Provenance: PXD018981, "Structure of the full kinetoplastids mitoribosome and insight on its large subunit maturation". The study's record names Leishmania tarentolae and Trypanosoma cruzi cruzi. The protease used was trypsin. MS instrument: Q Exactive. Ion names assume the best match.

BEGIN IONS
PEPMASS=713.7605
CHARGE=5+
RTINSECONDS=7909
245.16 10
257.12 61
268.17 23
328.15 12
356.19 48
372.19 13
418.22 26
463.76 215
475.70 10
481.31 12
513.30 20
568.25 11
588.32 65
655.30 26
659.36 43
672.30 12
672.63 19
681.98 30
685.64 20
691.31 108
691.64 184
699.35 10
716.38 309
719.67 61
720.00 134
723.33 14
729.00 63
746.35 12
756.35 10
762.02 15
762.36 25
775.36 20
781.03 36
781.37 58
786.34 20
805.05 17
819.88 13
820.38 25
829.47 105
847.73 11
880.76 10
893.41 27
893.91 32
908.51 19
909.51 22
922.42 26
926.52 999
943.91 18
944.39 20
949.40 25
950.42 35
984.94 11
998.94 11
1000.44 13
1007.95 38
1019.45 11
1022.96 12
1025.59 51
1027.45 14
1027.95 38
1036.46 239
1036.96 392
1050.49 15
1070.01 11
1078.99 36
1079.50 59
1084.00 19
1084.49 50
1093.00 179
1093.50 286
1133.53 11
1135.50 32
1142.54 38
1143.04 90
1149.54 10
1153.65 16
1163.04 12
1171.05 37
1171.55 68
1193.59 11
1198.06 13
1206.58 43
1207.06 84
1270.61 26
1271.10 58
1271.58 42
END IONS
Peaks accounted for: 418.22 is y3 | 588.32 is y5 | 659.36 is y6 | 716.38 is y7 | 829.47 is y8 | 926.52 is y9 | 463.76 is y9²⁺ | 1025.59 is y10 | 513.30 is y10²⁺ | 1153.65 is y11 | 655.30 is b7 | 328.15 is b7²⁺ | 786.34 is b8 | 949.40 is b9 | 1135.50 is b11 | 568.25 is b11²⁺ | 746.35 is b14²⁺ | 819.88 is b15²⁺ | 893.41 is b16²⁺ | 1007.95 is b19²⁺ | 672.30 is b19³⁺ | 1036.46 is b20²⁺ | 691.31 is b20³⁺ | 1093.00 is b21²⁺ | 729.00 is b21³⁺ | 1142.54 is b22²⁺ | 762.02 is b22³⁺ | 1171.05 is b23²⁺ | 781.03 is b23³⁺ | 1206.58 is b24²⁺ | 1270.61 is b25²⁺ | 699.35 is y7-NH3 | 909.51 is y9-NH3 | 998.94 is b19-H2O²⁺ | 1027.45 is b20-H2O²⁺ | 1027.95 is b20-NH3²⁺ | 1084.00 is b21-H2O²⁺ | 1084.49 is b21-NH3²⁺ | 1133.53 is b22-H2O²⁺ | 1198.06 is b24-NH3²⁺ | 257.12 is internal-GAQ | 268.17 is internal-PIG | 356.19 is internal-VGAQ | 672.63 is b19³⁺ 13C | 691.64 is b20³⁺ 13C | 762.36 is b22³⁺ 13C | 781.37 is b23³⁺ 13C | 820.38 is b15²⁺ 13C | 893.91 is b16²⁺ 13C | 1036.96 is b20²⁺ 13C | 1093.50 is b21²⁺ 13C | 1143.04 is b22²⁺ 13C | 1171.55 is b23²⁺ 13C
Proposed peptides:
1) GKGGSMHMYSVKNNFFGGN(deam)GIVGAQVPIGAGLGWR: 85%
2) other: 15%
Mods: deamidation on N19
Molecular formula: C159H242N46O44S2
Monoisotopic mass: 3563.7554 Da
Precursor mass error: +3.0 ppm
Precursor neutral mass: 3563.766 Da